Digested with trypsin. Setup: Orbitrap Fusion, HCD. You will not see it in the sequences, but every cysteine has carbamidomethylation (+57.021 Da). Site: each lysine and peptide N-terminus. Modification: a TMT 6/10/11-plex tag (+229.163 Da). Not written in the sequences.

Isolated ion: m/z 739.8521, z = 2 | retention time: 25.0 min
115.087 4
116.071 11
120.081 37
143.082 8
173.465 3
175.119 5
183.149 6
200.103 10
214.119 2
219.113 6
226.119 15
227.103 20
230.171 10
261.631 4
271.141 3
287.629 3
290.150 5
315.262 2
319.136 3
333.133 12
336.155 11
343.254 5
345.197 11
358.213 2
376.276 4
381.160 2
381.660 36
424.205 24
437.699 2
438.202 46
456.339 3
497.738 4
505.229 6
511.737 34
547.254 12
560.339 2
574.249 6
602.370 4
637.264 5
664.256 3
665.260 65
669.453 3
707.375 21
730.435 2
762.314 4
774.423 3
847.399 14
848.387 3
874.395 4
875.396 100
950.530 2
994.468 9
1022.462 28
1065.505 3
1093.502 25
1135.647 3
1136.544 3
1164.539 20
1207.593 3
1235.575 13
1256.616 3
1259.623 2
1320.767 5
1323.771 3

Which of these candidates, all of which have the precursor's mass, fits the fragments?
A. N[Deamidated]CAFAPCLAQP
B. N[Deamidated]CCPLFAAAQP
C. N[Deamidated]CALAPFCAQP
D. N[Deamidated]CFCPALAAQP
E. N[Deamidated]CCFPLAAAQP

Option B: N[Deamidated]CCPLFAAAQP. Matched b and y ions: 5 for A, 10 for B, 5 for C, 6 for D and 8 for E.

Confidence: 99%
Ion assignments: {"116.071": "y(1)", "345.197": "b(1)", "505.229": "b(2)", "665.260": "b(3)", "762.314": "b(4)", "875.396": "b(5)", "1022.462": "b(6)", "1093.502": "b(7)", "1164.539": "b(8)", "1235.575": "b(9)", "226.119": "y(2)-H2O", "227.103": "y(2)-NH3", "637.264": "a(3)", "847.399": "a(5)", "994.468": "a(6)", "1065.505": "a(7)", "1136.544": "a(8)", "115.087": "AA-CO internal", "143.082": "AA internal", "200.103": "AQ internal", "214.119": "AAA internal", "219.113": "FA internal", "271.141": "AAQ internal", "290.150": "FAA internal", "358.213": "PLF internal", "120.081": "F immonium", "230.171": "cleaved tag"}